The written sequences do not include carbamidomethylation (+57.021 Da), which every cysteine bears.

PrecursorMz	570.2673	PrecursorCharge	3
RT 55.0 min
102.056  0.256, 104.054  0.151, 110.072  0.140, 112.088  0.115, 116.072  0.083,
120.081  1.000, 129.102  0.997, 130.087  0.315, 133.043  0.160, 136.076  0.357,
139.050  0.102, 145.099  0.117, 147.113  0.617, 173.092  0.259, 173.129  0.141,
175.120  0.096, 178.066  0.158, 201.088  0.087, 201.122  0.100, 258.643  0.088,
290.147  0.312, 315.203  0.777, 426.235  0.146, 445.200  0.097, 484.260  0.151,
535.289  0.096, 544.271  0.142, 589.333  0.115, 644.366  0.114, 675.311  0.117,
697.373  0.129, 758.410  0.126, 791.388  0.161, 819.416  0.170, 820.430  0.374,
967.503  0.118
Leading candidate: SGKDGVMEM(+15.99)NSIEPAK
How sure: medium
Other candidates: SGKDGVM(+15.99)EMNSIEPAK, very low
Source protein: Solute carrier family 2, facilitated glucose transporter member 3 (SLC2A3, P11169)
Protein's organism: Homo sapiens
Fragment matches, assuming the first:
102.056 imm E
104.054 imm M
129.102 y1-H2O
130.087 y1-NH3
147.113 y1
201.122 y2-NH3
315.203 y3
426.235 y4-H2O
445.200 b5
544.271 b6
644.366 y6
675.311 b7
758.410 y7

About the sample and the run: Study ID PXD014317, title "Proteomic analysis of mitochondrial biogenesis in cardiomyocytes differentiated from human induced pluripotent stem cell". Species listed for the study: Homo sapiens and Mus musculus. Enzymatic digestion was performed using trypsin. MS used: Q Exactive.